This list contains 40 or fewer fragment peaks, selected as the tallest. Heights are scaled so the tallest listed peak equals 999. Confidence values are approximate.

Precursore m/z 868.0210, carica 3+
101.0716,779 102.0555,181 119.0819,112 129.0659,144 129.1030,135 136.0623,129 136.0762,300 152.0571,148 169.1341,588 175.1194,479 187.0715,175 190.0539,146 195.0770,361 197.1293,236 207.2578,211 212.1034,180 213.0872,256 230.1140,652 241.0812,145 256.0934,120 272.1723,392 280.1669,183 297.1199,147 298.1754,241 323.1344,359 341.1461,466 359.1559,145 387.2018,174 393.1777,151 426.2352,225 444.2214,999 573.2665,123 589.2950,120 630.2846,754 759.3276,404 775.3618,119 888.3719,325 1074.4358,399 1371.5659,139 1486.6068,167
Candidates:
1) ETQPVTQYADVS[Phospho]EGEEEGEGPDR (probable, 90%)
2) ETQPVT[Phospho]QYADVSEGEEEGEGPDR (outside chance, 10%)
Localization is not certain.
Mods: phosphorylation on S12 | Intensity explained: 77% | Cleavages seen: 9 of 22 | Observed mass: 2601.041 Da
Annotation (best match):
101.0716,779(imm(Q)) 102.0555,181(a1) 119.0819,112(unknown) 129.0659,144(unknown) 129.1030,135(unknown) 136.0623,129(unknown) 136.0762,300(imm(Y)) 152.0571,148(unknown) 169.1341,588(internal PV-CO) 175.1194,479(y1) 187.0715,175(internal AD) 190.0539,146(unknown) 195.0770,361(unknown) 197.1293,236(internal PV) 207.2578,211(unknown) 212.1034,180(internal TQ-H2O) 213.0872,256(b2-H2O) 230.1140,652(internal TQ) 241.0812,145(unknown) 256.0934,120(unknown) 272.1723,392(unknown) 280.1669,183(internal PVT-H2O) 297.1199,147(unknown) 298.1754,241(internal PVT) 323.1344,359(unknown) 341.1461,466(b3-H2O) 359.1559,145(b3) 387.2018,174(y3) 393.1777,151(internal TQY) 426.2352,225(internal TQPV) 444.2214,999(y4) 573.2665,123(y5) 589.2950,120(internal PVTQY) 630.2846,754(y6) 759.3276,404(y7) 775.3618,119(unknown) 888.3719,325(y8) 1074.4358,399(y10) 1371.5659,139(y13-H3PO4) 1486.6068,167(y14-H3PO4)

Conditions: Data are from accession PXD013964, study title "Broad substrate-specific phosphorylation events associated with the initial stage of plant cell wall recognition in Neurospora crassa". The sample was obtained from Neurospora crassa. Sample conditions: strain: FGSC 2489; genotype: wild type; medium: Vogel's salts, pre-grown on 2% sucrose; treatment: D-galacturonic acid + L-rhamnose; dose: 1 mM each; time: 2 minute; extract: IMAC phosphopeptide enrichment. MS/MS acquired on Q Exactive.